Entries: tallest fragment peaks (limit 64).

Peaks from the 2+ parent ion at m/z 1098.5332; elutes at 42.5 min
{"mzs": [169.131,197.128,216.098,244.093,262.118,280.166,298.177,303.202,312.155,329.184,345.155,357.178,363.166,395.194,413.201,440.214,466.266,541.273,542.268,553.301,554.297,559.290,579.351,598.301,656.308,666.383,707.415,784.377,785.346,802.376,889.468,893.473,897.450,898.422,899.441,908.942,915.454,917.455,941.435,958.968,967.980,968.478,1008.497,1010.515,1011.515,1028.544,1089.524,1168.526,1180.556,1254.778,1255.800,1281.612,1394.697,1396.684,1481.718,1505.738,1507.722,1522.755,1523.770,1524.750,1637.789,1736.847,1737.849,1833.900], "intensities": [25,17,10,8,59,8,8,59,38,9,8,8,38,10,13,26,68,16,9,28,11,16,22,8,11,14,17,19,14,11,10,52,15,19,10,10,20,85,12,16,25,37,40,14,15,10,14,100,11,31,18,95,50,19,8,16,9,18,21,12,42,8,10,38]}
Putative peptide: FNTPVDQLLC(cam)DGEQIYGVK (prob. 0.99)
Monoisotopic mass: 2195.0569 Da | Bonds covered: 14 of 18 | Protein match: D-amino acid dehydrogenase (dadA, P0A6J7) | Residues whose order the peaks leave open: F1-N2, G12-E13, G17-K19
Labelled peaks: int PV (197.128), int NT (216.098), int DQ (244.093), b2 (262.118), int TPV-H2O (280.166), int TPV (298.177), y3 (303.202), int PVD (312.155), b3-H2O (345.155), int DQL (357.178), b3 (363.166), int TPVD (413.201), int PVDQ (440.214), y4 (466.266), b5-H2O (541.273), int PVDQL (553.301), b5 (559.290), y5 (579.351), b6-H2O (656.308), int PVDQLL (666.383), y6 (707.415), b7-NH3 (785.346), b7 (802.376), y8 (893.473), b8-H2O (897.450), b8-NH3 (898.422), y16-NH3 2+ (908.942), b8 (915.454), y16 2+ (917.455), y17-H2O 2+ (958.968), y17 2+ (967.980), y17 2+ M+1 (968.478), y9 (1008.497), b9-NH3 (1011.515), b9 (1028.544), p-H2O 2+ (1089.524), y10 (1168.526), y11 (1281.612), y12 (1394.697), y13-NH3 (1505.738), y13 (1522.755), y13 M+1 (1523.770), y14 (1637.789), y15 (1736.847), y15 M+1 (1737.849), y16 (1833.900)

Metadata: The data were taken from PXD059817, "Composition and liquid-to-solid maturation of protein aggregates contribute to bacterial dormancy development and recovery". Species of origin: Escherichia coli. Recorded for this sample: material: cells; extract: insoluble protein aggregates (detergent-washed pellet). For digestion, trypsin was used. The instrument in this experiment was Q Exactive HF.